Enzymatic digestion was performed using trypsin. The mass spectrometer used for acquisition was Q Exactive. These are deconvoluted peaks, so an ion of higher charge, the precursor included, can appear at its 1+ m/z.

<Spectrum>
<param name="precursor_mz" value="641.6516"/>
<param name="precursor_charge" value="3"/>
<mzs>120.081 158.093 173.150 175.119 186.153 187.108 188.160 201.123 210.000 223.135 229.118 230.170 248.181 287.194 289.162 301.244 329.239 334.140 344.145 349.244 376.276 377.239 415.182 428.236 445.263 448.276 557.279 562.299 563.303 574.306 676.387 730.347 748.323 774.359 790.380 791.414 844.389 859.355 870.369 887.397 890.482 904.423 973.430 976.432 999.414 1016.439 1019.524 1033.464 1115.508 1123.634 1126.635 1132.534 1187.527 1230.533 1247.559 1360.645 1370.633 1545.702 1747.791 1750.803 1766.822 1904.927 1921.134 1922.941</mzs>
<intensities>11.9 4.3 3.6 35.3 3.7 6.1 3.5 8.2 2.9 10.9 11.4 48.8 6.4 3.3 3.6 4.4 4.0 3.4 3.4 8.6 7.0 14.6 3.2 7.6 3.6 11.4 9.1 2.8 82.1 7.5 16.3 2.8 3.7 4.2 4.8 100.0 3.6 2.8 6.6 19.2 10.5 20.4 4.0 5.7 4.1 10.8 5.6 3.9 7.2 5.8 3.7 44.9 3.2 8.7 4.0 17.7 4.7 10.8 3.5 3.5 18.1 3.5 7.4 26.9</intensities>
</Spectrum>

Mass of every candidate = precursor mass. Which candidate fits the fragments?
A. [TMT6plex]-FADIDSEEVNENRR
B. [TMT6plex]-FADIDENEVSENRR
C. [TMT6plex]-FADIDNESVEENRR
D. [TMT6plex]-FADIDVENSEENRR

[TMT6plex]-FADIDVENSEENRR, choice D. Matched ions (b and y): 12 for A, 12 for B, 12 for C and 17 for D.

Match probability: 99%
Fragment ions: 791.414: b5, 563.303: b3, 230.170: whole tag, 1132.534: y9, 175.119: y1, 1922.941: parent, 904.423: y7, 887.397: y7-NH3, 1360.645: y11, 676.387: b4, 377.239: b1, 120.081: imm. F, 448.276: b2, 229.118: int(DI), 223.135: y3++, 1016.439: y8-NH3, 890.482: b6, 557.279: y4-NH3, 1230.533: y10-NH3, 349.244: a1, 201.123: int(DI-CO), 428.236: y3-NH3, 574.306: y4, 1115.508: y9-NH3, 1019.524: b7, 790.380: y6, 158.093: y1-NH3, 1247.559: y10, 1033.464: y8, 445.263: y3, 344.145: int(DID), 415.182: int(ADID)